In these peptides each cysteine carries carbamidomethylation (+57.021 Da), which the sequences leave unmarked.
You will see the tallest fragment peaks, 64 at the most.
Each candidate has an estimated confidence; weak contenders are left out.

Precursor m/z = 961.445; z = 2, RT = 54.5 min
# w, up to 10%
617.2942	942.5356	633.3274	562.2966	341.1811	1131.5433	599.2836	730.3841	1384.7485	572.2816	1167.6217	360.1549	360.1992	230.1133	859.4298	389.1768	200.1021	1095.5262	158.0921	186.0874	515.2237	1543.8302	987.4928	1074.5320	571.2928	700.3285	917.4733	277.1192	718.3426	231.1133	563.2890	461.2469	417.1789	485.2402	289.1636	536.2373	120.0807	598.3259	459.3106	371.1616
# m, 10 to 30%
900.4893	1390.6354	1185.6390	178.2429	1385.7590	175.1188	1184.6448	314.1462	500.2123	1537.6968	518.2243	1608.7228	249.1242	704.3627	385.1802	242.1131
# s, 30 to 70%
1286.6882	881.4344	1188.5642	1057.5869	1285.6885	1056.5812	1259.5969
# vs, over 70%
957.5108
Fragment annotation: 175.1188 -> y1+ +R | 289.1636 -> y2+ +N | 730.3841 -> y6+ | 859.4298 -> y7+ +E | 987.4928 -> y8+ +Q | 1074.5320 -> y9+ +S | 1131.5433 -> y10+ +G | 1188.5642 -> y11+ +G | 1259.5969 -> y12+ +A | 1390.6354 -> y13+ +M | 1537.6968 -> y14+ +F | 1608.7228 -> y15+ +A | 186.0874 -> b2+ +NA | 314.1462 -> b3+ +Q | 385.1802 -> b4+ +A | 515.2237 -> b5-NH3+ | 158.0921 -> a2+ | 120.0807 -> immonium F
Best hit: NAQAFMAGGSQEAQELNR
Estimated confidence: high
Modified residues: none
Molecular formula: C78H124N26O29S
Calculated monoisotopic mass: 1920.8748 Da
Matched intensity: 25%
Bond coverage: 13 of 17
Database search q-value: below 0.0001
Precursor neutral mass: 1920.875 Da
Stretches of unproven order: N1-A2, A13-L16
Probably co-isolated: EFTGTVTQVGPVAATTGQR (2+), giving 277.1192 -> b2+ | 360.1992 -> y3+ | 461.2469 -> y4+ | 536.2373 -> b5+ | 562.2966 -> y5+ | 633.3274 -> y6+ | 900.4893 -> y9+ | 957.5108 -> y10+ | 1056.5812 -> y11+ | 1184.6448 -> y12+ | 1285.6885 -> y13+ | 1384.7485 -> y14+

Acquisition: The biological material was derived from Moorella thermoacetica ATCC 39073. Sample conditions: strain: ATCC 39073. Cleaved with trypsin. MS2 spectra: HCD, acquired on Orbitrap Fusion Lumos.